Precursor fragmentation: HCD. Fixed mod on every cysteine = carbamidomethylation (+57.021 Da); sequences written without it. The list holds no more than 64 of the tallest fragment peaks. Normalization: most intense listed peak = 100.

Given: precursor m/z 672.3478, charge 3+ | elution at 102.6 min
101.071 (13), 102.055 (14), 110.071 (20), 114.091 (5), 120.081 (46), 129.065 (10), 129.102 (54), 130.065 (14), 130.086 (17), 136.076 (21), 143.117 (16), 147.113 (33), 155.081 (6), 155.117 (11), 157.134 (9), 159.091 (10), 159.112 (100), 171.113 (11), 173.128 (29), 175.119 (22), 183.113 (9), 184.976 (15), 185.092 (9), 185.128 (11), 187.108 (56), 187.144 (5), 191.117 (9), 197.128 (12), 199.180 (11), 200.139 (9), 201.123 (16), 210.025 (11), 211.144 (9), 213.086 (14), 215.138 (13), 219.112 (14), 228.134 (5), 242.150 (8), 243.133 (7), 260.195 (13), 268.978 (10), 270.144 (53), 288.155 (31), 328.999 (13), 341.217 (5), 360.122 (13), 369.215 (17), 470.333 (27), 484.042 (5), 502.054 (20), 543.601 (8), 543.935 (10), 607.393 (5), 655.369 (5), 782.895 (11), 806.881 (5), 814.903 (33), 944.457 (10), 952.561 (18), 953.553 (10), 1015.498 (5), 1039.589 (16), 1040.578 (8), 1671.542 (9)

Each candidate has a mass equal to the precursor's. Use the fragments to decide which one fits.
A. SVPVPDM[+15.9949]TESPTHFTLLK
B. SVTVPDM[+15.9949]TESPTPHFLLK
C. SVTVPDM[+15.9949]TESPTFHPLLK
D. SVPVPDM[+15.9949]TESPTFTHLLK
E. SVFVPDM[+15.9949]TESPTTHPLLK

It's C: SVTVPDM[+15.9949]TESPTFHPLLK.

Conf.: 0.90
Interpreted peaks:
| m/z | ion |
|---|---|
| 159.112 | a2 |
| 187.108 | b2 |
| 129.102 | y1-H2O |
| 270.144 | b3-H2O |
| 120.081 | F immonium |
| 147.113 | y1 |
| 814.903 | y14^2+ |
| 288.155 | b3 |
| 173.128 | internal VT-CO |
| 470.333 | y4 |
| 110.071 | H immonium |
| 952.561 | y8 |
| 369.215 | b4-H2O |
| 130.086 | y1-NH3 |
| 201.123 | internal VT |
| 1039.589 | y9 |
| 213.086 | internal PD |
| 102.055 | E immonium |
| 360.122 | internal PDM[+15.9949] |
| 260.195 | y2 |
| 197.128 | internal VP |
| 185.092 | internal SP |
| 211.144 | internal PL |
| 183.113 | internal VT-H2O |
| 607.393 | y5 |
| 187.144 | y3^2+ |